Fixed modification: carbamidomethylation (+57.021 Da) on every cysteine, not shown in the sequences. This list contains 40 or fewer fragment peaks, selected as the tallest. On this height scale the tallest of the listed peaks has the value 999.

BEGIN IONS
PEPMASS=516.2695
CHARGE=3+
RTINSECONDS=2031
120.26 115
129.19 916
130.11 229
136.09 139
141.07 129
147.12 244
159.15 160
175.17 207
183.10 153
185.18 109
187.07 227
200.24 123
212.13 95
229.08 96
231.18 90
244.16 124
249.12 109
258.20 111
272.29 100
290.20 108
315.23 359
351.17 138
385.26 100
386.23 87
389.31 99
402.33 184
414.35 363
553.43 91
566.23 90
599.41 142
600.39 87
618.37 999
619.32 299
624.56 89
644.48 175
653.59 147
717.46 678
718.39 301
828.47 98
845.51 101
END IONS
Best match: AEASPSSAAVSSLIEK, 60%; something else, 40%
Precursor neutral mass: 1545.787 Da
Peak identities:
147.12  y1 +K
389.31  y3 +IE
351.17  b8^2
129.19  y1-H2O
258.20  y2-H2O
183.10  b2-H2O
244.16  a3
272.29  b3 or b6^2

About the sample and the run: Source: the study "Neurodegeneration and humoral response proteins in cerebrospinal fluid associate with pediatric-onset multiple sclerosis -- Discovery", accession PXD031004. Organism of origin: Homo sapiens. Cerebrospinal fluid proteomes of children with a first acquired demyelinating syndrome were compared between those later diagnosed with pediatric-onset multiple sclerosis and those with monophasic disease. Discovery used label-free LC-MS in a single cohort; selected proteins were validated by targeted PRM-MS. Recorded for this sample: material: cerebrospinal fluid; time: first demyelinating attack. Protease for the digest: trypsin. Instrument | Orbitrap Fusion. Fragments were measured at unit resolution, so match them within 0.5 m/z.